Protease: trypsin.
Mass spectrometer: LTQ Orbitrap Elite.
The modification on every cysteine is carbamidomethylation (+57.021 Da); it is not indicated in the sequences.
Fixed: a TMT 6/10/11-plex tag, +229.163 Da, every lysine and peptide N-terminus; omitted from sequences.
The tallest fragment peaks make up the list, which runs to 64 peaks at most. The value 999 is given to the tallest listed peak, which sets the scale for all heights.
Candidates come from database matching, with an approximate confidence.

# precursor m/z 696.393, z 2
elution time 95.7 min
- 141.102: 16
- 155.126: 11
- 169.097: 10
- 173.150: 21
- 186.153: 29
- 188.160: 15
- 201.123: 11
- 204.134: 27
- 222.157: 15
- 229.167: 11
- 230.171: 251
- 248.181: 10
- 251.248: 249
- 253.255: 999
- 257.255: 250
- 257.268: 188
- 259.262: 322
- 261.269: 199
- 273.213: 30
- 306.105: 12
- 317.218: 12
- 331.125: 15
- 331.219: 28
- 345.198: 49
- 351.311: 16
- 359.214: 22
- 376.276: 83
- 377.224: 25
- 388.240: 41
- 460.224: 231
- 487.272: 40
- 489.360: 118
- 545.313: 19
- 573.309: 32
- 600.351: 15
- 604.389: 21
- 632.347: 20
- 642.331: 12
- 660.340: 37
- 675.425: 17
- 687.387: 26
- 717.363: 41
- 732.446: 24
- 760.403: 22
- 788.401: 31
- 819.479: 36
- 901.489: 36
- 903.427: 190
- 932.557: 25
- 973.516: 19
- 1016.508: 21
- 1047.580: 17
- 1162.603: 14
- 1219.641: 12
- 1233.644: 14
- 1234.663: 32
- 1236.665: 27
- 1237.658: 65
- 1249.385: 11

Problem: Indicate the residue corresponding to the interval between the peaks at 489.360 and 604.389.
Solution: The step is 115.029; aspartate (D) has residue mass 115.027 and matches it.

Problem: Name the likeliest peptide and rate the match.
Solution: DDSLQDIK - fairly confident or DDLSQDIK - doubtful
The peaks leave doubt about the order of one residue pair.

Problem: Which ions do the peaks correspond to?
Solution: intact tag = 230.171 | b2 = 460.224 | b6 = 903.427 | y2 = 489.360 | y1 = 376.276 | b1 = 345.198 | b4 = 660.340 | b5 = 788.401 | prec-H2O²⁺ = 687.387 | y6 = 932.557 | y4 = 732.446 | a5 = 760.403 | y3 = 604.389 | b7 = 1016.508 | a4 = 632.347 | y7 = 1047.580 | b4-H2O = 642.331

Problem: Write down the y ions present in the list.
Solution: y1, y2, y3, y4, y6 and y7.

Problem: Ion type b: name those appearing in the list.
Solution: b1, b2, b4, b5, b6 and b7.

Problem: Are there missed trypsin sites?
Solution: None.